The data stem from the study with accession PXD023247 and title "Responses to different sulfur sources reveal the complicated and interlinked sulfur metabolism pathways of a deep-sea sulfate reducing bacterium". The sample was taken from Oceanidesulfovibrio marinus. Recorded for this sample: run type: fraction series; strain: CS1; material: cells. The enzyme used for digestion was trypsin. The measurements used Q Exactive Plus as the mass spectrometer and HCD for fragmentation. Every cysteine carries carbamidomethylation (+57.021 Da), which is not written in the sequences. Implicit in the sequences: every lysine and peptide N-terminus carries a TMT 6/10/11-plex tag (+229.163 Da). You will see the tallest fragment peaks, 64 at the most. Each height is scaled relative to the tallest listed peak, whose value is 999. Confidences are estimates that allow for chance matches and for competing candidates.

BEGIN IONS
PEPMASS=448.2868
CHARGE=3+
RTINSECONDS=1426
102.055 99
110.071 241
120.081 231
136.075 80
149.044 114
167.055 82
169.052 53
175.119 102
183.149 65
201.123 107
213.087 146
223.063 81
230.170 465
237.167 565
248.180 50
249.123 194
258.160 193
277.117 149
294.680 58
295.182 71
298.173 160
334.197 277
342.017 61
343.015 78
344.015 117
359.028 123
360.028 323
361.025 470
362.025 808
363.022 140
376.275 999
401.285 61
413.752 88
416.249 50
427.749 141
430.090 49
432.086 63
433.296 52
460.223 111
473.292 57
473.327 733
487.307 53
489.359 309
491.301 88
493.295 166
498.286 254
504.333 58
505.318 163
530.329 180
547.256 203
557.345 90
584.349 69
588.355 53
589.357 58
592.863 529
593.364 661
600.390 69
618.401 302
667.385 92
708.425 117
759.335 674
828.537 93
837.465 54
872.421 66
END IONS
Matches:
* ERPLELK - 98%
Modified residues: only the fixed ones
Chemical formula: C55[13C]8H109N13[15N]2O16
Explained intensity: 26%
Backbone bonds with an ion: 4 of 6
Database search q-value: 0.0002
Taxon: Oceanidesulfovibrio marinus
Observed mass: 1341.839 Da
Matched peaks: E immonium at 102.06; intact tag at 230.17; b_2^2+ at 258.16; b_3-NH3^2+ at 298.17; y_1 at 376.28; b_5^2+ at 427.75; y_2 at 489.36; b_2-NH3 at 498.29; y_3-H2O at 600.39; y_3 at 618.40; b_4-NH3 at 708.43; y_5 at 828.54; b_5-NH3 at 837.47